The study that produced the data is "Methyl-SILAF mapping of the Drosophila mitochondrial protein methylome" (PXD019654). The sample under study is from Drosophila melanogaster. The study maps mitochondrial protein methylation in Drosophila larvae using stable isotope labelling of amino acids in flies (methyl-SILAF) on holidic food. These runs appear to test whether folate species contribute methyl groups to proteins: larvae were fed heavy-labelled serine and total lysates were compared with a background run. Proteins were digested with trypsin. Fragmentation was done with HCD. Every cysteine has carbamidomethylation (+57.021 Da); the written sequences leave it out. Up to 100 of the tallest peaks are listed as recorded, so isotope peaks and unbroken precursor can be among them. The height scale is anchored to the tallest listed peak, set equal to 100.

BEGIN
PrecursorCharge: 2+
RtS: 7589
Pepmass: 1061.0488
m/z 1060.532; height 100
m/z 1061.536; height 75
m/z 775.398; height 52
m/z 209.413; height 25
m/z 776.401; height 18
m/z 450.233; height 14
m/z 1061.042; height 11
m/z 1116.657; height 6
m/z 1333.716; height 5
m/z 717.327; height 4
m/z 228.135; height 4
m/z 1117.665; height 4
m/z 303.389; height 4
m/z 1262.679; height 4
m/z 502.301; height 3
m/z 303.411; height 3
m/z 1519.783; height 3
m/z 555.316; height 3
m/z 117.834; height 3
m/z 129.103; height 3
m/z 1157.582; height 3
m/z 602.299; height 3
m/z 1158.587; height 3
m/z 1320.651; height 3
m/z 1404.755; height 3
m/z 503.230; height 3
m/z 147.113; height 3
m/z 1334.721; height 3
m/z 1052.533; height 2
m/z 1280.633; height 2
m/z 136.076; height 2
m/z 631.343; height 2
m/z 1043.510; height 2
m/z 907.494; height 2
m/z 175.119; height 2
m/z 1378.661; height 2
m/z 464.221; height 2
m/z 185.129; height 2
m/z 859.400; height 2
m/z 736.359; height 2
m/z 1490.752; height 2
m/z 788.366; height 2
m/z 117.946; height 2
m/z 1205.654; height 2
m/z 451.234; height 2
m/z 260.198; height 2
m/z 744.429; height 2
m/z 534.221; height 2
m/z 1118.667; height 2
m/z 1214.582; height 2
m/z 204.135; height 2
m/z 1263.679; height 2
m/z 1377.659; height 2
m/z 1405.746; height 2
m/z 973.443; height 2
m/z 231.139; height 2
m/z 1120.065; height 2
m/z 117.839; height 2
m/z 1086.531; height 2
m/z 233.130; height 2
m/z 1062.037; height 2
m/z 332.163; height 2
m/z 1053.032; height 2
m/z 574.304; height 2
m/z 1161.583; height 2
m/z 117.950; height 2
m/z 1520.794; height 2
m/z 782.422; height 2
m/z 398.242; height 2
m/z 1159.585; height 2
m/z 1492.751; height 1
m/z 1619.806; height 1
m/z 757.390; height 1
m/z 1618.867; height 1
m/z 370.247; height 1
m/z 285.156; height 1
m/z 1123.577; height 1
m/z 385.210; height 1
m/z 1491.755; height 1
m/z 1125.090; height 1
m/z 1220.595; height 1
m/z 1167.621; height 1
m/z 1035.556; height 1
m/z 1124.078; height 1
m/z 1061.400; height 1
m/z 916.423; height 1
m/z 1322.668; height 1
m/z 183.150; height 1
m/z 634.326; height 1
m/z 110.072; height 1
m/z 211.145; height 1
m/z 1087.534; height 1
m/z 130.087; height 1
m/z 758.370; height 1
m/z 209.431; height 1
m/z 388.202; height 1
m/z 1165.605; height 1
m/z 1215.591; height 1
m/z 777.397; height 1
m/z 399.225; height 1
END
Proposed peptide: KGMADVDAAGGIQYLENQLK
Est. probability: 90%
Precursor error: +12.2 ppm; Cleavages seen: 15 of 19; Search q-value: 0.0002
Fragment matches:
1061.042  precursor++
1333.716  y12
717.327  b7
228.135  GGI internal
1262.679  y11
502.301  y4
1519.783  y14
129.103  y1-H2O
602.299  b6
1404.755  y13
503.230  b5
147.113  y1
1334.721  y12 M+1
1052.533  precursor-NH3++
136.076  immonium Y
631.343  y5
907.494  y7
1378.661  b14 M+1
859.400  b9
1490.752  b15
788.366  b8
1205.654  y10
260.198  y2
744.429  y6
1214.582  b13
1263.679  y11 M+1
1377.659  b14
973.443  b11
1086.531  b12
1053.032  precursor-NH3++ M+1
574.304  a6
1520.794  y14 M+1
1492.751  b15 M+2
1618.867  y15
370.247  y3-H2O
1491.755  b15 M+1
1035.556  y8
916.423  b10
1087.534  b12 M+1
130.087  y1-NH3
388.202  b4
1215.591  b13 M+1